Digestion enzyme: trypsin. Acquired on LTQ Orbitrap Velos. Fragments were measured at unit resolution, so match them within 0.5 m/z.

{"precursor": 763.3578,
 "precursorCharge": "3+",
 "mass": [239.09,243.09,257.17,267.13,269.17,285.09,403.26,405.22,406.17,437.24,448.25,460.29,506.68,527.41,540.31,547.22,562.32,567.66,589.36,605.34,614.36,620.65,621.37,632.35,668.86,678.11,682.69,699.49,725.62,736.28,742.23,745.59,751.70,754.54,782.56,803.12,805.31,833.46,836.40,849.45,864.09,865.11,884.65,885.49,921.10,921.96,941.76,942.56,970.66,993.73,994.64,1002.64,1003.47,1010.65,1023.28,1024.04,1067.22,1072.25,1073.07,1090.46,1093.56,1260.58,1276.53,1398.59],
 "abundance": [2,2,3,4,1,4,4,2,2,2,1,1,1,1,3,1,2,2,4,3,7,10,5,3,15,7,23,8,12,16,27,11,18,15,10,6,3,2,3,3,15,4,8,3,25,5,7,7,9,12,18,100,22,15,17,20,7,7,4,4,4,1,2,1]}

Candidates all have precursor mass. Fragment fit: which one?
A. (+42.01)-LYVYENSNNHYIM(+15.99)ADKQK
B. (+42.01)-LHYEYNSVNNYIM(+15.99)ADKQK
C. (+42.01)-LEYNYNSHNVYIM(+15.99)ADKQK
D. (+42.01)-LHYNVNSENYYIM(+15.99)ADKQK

The answer is C, (+42.01)-LEYNYNSHNVYIM(+15.99)ADKQK.

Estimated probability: 85%
Fragment ions:
y3 403.26
y6 736.28
y7 849.45
y12²⁺ 725.62
y13²⁺ 782.56
y14²⁺ 864.09
y15²⁺ 921.10
y15³⁺ 614.36
y16²⁺ 1002.64
y16³⁺ 668.86
y17²⁺ 1067.22
b2 285.09
b3 448.25
b4 562.32
b10 1276.53
y9-H2O 1093.56
y16-H2O²⁺ 993.73
b2-H2O 267.13